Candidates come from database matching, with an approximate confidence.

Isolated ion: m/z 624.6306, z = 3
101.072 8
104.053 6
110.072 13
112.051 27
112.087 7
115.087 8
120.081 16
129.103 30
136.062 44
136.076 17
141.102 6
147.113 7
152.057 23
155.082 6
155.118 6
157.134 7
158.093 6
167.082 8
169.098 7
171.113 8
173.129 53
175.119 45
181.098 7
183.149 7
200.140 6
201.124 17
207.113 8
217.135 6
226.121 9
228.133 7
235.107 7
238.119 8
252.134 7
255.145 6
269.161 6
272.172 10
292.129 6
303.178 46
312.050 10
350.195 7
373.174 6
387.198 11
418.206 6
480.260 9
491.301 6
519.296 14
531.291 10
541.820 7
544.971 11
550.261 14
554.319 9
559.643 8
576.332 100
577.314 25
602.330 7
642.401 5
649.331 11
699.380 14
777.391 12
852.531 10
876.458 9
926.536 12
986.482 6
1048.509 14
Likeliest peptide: KAGYVPTASMS[Phospho]PALDQR, about even / KAGYVPTAS[Phospho]MSPALDQR, less likely
Peak identities, taking the likeliest candidate:
m/z 303.178: y2
m/z 175.119: y1
m/z 136.076: imm Y
m/z 120.081: b3-18^2
m/z 519.296: b5
m/z 699.380: y6
m/z 531.291: y4
m/z 101.072: imm Q
m/z 602.330: y5
m/z 112.087: imm R-17
m/z 350.195: y6^2
m/z 104.053: imm M
m/z 986.482: y9-98
m/z 491.301: a5
m/z 292.129: int. AGY
m/z 418.206: y3
m/z 158.093: y1-17
m/z 200.140: b2

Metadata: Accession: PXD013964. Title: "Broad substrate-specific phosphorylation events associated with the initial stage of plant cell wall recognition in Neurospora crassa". The sample material stems from Neurospora crassa. Conditions of this sample: strain: FGSC 2489; genotype: wild type; medium: Vogel's salts, pre-grown on 2% sucrose; treatment: D-galacturonic acid + L-rhamnose; dose: 1 mM each; time: 2 minute; extract: IMAC phosphopeptide enrichment. Data acquired on Q Exactive.